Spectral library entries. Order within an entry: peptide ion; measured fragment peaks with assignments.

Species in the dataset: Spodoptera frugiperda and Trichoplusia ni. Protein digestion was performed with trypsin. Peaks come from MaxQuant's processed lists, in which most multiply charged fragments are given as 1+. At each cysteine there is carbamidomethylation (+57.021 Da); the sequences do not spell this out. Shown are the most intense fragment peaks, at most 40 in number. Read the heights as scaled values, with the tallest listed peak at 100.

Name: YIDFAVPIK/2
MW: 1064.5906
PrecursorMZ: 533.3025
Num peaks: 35
120.080 7 imm(F)
135.009 4
136.066 5
136.076 67 imm(Y)
139.742 5
147.113 8 y1+
147.413 23
147.421 9
147.466 4
149.045 8
157.095 5
166.494 5
178.004 5
178.213 14
199.180 22
211.144 6 internal PI
220.332 5
221.085 7
239.095 10
249.160 83 a2+
263.104 9 internal DF
277.153 6 b2+
334.142 21 internal DFA
357.251 100 y3+
368.028 6
419.214 7
420.124 6
448.222 9
596.298 5
674.421 10 y6+
711.318 6
789.451 78 y7+
821.339 10
838.373 11
952.464 6
Match probability: 90%

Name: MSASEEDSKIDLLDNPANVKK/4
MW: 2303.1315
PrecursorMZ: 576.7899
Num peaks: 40
129.103 16 y1-H2O+
131.082 19 internal SA-CO
146.064 17
159.077 18 internal SA
191.085 24 a2+
217.082 10 internal SE
219.080 17 b2+
239.095 12
272.107 13 b3-H2O+
275.208 10 y2+
283.140 8 internal NPA
299.062 10
355.070 51
488.319 16 y4+
559.358 13 y5+
656.411 100 y6+
753.425 14 y7-NH3+
754.415 15
770.455 37 y7+
861.431 10
868.458 27 y8-NH3+
885.482 51 y8+
904.388 12
998.562 10 y9+
1017.474 15
1029.503 9
1062.461 14
1088.508 10
1152.661 31
1175.531 19
1193.500 24 b11+
1226.680 14 y11+
1245.578 9
1669.922 14 y15+
1780.941 10 y16-H2O+
1798.955 33 y16+
1928.003 17 y17+
1999.021 10
2015.034 76 y18+
2173.101 9 y20+
Match probability: 99%

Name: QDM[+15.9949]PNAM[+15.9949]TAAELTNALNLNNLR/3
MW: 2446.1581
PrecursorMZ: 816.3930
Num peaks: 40
136.076 14
175.120 14 y1+
193.097 9
201.086 9 internal AE
216.098 8 a2+
288.203 9 y2+
326.169 8
374.102 31 b3-NH3+
391.128 15 b3+
402.247 11 y3+
404.196 10
461.181 11
516.290 30 y4+
556.219 9
574.229 13
629.374 29 y5+
649.299 9
656.230 16 b6-NH3+
673.260 22 b6+
743.416 89 y6+
820.297 12 b7+
820.303 10
856.504 88 y7+
858.496 9
903.333 31 b8-H2O+
927.541 50 y8+
974.373 50 b9-H2O+
992.369 9
992.380 11 b9+
1024.552 19 y9-NH3+
1041.580 100 y9+
1045.405 9 b10-H2O+
1125.608 11 y10-NH3+
1126.599 12
1142.630 92 y10+
1192.459 11 b11+
1238.689 9 y11-NH3+
1255.712 27 y11+
1385.739 8
1455.786 17 y13+
Match probability: 99%